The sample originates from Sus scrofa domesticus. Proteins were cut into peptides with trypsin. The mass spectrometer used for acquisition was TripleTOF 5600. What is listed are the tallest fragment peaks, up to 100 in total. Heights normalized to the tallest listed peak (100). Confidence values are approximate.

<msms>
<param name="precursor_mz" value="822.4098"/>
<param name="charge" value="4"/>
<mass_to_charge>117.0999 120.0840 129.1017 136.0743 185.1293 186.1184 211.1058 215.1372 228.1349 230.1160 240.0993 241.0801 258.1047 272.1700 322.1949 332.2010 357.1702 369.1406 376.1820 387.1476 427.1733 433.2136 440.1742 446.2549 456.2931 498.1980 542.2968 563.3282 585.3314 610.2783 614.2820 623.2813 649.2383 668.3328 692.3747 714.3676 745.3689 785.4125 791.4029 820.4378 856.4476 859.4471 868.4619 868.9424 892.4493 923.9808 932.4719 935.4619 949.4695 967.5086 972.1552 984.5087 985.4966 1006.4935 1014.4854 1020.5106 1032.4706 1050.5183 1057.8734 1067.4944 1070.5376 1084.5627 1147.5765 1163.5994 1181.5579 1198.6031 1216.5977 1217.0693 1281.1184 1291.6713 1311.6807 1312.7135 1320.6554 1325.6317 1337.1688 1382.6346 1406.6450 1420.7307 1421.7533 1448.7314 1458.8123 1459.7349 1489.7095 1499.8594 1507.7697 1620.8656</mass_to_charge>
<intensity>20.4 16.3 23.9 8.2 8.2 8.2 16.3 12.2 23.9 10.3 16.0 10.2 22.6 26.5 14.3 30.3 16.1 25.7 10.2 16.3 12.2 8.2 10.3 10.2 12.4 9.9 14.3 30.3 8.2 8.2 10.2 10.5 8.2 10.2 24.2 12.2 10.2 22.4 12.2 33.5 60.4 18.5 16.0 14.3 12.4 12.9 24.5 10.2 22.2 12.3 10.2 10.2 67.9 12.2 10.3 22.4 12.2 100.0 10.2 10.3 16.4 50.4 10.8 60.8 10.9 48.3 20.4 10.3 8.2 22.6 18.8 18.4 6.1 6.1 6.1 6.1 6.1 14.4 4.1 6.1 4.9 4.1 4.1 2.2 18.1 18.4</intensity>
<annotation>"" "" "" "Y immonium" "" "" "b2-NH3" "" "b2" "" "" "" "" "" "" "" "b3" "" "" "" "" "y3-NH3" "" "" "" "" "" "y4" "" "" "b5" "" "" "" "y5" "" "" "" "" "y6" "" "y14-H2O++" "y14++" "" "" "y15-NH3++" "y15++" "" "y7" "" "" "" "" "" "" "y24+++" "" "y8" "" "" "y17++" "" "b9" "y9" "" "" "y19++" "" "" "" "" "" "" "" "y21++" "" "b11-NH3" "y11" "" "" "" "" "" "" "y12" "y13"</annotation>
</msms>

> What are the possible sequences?
VQEQELKYEFEQDLSEKLTEQELQFR (firm)